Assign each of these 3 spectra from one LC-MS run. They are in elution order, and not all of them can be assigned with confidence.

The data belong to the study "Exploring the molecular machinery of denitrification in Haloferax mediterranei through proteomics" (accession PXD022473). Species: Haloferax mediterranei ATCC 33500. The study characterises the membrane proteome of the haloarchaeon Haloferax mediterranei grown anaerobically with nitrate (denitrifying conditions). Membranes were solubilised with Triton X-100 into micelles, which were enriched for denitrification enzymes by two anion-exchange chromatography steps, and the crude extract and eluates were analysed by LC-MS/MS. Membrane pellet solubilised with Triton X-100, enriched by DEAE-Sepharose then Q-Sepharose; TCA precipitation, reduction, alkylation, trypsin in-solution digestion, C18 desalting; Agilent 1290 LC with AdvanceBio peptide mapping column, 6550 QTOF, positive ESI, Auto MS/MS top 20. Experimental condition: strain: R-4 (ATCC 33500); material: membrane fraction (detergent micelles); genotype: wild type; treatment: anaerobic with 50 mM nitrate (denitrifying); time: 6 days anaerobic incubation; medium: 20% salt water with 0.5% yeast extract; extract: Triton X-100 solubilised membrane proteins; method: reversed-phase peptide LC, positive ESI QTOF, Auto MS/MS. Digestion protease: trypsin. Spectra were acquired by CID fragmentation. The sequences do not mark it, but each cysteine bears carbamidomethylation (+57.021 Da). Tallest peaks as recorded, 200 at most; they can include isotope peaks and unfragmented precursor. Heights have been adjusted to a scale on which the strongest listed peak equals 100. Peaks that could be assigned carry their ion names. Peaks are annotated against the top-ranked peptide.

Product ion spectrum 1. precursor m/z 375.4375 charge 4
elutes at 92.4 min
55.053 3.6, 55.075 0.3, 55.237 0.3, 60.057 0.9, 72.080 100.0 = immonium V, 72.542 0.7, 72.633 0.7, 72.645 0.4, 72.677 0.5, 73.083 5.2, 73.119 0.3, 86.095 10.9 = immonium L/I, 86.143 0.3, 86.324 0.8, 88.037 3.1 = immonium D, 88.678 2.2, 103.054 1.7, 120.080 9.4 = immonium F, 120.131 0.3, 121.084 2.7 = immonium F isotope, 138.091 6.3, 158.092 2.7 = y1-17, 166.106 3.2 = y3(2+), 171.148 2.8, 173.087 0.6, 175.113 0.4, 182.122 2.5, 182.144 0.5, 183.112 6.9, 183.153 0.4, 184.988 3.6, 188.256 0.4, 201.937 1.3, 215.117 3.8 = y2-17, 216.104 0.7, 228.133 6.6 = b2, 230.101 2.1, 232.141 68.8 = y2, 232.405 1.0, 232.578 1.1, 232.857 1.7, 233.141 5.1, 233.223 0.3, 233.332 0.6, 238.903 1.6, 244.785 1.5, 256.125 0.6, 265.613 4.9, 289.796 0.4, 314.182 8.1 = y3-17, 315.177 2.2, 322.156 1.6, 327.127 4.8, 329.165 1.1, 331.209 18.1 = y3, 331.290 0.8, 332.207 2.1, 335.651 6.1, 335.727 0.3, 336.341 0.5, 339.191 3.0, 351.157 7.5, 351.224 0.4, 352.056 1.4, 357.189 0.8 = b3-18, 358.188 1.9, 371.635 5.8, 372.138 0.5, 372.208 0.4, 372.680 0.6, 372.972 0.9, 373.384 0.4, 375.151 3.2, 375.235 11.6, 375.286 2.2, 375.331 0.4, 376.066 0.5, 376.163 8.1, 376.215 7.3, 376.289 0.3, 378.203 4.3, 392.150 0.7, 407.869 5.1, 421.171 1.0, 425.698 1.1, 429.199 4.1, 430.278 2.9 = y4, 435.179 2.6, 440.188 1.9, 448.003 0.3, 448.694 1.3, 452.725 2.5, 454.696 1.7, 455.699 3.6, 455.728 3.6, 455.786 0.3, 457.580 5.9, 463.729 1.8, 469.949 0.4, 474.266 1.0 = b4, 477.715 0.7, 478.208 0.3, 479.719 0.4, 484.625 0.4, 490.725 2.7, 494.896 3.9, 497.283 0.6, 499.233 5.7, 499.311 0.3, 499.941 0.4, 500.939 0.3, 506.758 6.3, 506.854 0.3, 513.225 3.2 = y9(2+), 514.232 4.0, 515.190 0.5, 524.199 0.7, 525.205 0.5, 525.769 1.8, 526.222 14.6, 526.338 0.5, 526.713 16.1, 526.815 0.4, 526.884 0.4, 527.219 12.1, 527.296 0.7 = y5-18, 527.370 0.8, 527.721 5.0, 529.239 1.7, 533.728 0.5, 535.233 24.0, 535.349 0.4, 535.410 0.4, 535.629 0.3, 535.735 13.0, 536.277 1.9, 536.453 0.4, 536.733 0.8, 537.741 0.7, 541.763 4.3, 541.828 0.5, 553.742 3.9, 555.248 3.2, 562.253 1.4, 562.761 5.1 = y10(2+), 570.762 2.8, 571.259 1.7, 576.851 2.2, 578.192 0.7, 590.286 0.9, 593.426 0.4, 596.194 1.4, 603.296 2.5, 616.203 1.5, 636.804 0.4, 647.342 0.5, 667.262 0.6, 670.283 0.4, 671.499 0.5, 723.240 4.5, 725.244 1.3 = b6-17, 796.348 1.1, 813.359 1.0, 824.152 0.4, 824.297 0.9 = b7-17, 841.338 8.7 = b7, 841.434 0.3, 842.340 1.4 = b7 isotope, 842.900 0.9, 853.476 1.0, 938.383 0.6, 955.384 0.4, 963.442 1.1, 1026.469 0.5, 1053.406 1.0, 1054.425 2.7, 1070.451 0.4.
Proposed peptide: QVFVDDVLDVVGR and a calcium ion in place of two protons (+37.947 Da), position not fixed by the fragments (prob. 90%)
From protein: Uncharacterized protein (HFX_0697, I3R2G0)

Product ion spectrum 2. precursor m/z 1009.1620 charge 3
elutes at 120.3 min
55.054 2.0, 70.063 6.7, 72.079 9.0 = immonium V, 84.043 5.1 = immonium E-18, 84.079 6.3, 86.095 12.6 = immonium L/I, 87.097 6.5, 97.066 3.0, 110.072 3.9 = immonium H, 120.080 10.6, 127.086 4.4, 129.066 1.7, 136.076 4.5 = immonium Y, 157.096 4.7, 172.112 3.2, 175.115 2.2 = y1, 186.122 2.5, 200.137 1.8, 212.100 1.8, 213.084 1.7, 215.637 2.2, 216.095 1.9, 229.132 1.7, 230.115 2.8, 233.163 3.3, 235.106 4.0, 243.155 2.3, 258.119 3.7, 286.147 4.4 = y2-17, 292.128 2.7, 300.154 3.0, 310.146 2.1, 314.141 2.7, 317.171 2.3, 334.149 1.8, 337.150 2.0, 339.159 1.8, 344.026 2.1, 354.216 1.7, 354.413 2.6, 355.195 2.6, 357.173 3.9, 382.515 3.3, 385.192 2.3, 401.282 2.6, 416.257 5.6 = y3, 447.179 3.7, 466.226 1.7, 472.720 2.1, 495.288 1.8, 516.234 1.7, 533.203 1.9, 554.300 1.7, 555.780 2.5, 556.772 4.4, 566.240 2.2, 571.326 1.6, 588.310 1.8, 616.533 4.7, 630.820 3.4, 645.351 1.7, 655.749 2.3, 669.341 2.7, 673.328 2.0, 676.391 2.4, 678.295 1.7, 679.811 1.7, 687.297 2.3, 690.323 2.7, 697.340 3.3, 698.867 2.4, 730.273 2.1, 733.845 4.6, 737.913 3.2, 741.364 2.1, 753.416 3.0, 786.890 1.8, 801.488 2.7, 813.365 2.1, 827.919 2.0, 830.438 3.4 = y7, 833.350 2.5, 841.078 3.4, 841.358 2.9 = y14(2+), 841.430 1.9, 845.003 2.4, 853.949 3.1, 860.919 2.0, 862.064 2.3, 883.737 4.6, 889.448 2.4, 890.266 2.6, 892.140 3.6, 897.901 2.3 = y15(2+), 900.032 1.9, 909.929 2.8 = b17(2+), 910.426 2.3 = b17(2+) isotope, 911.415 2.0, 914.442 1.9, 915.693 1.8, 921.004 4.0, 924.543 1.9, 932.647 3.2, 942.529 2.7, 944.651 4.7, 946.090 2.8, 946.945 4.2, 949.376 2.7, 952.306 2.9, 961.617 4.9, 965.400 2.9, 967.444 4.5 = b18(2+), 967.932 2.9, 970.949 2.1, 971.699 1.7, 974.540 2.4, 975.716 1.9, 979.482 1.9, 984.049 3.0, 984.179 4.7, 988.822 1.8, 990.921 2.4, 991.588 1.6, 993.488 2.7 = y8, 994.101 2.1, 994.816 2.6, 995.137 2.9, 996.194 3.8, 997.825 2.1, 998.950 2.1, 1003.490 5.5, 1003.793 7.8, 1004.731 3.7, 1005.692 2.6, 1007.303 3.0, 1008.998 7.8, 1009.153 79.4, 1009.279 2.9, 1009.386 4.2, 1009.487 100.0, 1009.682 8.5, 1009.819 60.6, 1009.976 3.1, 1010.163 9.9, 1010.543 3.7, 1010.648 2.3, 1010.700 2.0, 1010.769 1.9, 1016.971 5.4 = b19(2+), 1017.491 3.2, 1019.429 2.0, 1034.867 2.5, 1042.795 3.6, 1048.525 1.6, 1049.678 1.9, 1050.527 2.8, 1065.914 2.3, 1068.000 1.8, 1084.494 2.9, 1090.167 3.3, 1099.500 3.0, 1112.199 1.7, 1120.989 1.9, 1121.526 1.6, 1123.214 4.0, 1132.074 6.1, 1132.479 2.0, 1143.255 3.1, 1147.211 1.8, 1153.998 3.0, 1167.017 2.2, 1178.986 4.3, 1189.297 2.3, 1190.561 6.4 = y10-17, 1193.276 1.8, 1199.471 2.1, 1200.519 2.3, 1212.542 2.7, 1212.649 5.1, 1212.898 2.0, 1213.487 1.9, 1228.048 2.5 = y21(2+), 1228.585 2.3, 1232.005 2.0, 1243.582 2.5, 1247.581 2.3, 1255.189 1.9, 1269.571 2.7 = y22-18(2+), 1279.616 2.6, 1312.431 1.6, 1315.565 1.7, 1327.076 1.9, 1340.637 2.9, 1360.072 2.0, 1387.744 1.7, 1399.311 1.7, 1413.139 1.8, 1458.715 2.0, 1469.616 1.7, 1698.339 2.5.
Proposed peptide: IGDLATNLAQYAIDAEHDVYAEVDIQR with a sodium ion in place of a proton (+21.982 Da) (unlocalised) (prob. 30%)

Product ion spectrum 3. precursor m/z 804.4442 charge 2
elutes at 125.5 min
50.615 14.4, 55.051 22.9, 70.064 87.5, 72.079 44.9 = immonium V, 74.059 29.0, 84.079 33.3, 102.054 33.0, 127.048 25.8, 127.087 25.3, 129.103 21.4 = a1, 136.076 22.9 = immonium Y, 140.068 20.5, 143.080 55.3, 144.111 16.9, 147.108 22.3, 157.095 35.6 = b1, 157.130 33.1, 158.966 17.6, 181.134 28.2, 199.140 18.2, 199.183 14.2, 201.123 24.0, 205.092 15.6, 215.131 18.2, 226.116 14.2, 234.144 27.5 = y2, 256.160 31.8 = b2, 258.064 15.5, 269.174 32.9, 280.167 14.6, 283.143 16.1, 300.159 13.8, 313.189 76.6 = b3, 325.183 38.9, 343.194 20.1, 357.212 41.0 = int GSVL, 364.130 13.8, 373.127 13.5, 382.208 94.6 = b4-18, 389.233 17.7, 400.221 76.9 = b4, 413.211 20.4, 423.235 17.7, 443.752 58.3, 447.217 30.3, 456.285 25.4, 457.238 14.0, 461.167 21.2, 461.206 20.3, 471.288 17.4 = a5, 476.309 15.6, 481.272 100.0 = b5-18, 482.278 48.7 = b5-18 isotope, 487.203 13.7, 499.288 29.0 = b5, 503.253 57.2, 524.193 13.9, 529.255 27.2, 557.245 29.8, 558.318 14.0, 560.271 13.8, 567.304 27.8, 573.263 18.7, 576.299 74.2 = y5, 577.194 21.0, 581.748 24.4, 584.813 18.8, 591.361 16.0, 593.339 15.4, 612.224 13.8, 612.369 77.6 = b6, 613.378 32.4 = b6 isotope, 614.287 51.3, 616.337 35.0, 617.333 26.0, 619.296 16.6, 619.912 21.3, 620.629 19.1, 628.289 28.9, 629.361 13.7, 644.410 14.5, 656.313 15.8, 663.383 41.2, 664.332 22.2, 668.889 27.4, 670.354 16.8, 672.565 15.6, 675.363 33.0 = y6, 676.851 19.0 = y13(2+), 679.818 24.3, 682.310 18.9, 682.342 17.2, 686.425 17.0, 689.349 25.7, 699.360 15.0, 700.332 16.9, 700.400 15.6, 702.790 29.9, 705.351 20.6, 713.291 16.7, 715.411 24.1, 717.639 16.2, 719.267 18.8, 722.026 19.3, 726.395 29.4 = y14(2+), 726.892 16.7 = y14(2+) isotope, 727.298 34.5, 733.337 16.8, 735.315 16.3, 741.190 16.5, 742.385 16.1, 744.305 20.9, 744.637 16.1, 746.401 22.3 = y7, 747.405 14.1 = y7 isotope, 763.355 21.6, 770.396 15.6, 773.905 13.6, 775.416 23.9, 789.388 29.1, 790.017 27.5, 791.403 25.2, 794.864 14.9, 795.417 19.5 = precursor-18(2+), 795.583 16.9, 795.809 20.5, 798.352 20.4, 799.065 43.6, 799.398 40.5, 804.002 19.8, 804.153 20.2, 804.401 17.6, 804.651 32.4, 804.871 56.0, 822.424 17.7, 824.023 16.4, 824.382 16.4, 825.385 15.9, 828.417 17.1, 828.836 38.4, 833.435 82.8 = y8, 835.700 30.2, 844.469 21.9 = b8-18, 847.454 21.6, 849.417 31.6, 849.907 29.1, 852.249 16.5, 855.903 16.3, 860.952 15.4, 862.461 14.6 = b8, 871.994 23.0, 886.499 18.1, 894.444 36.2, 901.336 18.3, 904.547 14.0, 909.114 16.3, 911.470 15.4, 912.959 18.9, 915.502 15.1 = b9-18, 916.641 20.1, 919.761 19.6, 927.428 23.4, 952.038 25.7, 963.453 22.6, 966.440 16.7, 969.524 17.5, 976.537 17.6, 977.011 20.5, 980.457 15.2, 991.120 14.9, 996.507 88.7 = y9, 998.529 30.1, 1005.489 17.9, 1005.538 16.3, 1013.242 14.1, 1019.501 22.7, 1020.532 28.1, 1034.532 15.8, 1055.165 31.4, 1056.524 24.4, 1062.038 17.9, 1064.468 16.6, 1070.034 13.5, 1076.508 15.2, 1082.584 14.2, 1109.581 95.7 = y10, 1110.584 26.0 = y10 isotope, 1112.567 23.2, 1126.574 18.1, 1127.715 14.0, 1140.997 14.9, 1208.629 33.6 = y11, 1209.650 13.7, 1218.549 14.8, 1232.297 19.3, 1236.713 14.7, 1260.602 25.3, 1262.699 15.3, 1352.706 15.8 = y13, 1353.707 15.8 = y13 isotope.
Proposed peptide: (+43.01)-LVGSVLYSAVNDLSK (prob. 90%)
Modified residues: carbamylation on the N-terminus; From protein: ABC transporter substrate-binding protein (livK, I3R5L9); Order not fixed by the main ion series: N11-L13, S14-K15